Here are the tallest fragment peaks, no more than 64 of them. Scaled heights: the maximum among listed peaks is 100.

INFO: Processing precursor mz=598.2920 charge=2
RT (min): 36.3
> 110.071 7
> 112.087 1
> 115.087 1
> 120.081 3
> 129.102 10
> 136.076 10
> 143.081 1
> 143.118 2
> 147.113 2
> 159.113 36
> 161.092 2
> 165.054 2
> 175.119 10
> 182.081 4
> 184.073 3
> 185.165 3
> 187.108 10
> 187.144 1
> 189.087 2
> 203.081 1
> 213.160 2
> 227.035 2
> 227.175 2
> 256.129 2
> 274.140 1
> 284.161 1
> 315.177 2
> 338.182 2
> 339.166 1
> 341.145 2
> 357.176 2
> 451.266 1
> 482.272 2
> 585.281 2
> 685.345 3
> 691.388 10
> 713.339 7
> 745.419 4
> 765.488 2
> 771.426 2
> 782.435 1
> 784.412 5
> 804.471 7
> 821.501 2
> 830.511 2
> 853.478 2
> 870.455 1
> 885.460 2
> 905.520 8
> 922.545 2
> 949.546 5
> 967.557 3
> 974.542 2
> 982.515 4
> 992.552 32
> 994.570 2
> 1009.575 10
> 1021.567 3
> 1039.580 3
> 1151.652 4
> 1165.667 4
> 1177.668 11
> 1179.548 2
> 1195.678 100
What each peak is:
182.081  y1 +Y
482.272  b4
585.281  b5 +C
713.339  b6 +Q
357.176  b6²⁺
685.345  a6
112.087  imm. R-NH3
136.076  imm. Y
Best match: RVPECQVTTY (0.90)
Modifications: none
Formula: C51H82N14O17S
Calculated mass: 1194.5703 Da
Cleavages seen: 4 of 9
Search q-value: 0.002
Observed mass: 1194.569 Da
Order taken from the database: R1-E4, V7-T9
Apparently also in the isolation window: SVSTITRIYR, charge 2, m/z 598.34; its peaks: y1 175.119, b2 187.108, b3 274.140, y2 338.182, y3 451.266, b7 745.419, y6 821.501, y7 922.545, y8 1009.575, b9 1021.567

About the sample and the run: Species of origin: Homo sapiens. The sample: material: lung tumor tissue; clinical group: non-small cell lung carcinoma; extract: MHC class I immunoprecipitation (W6/32), eluted peptides. The experiment did not involve protease digestion of the sample. Mass spectrometer: orbitrap.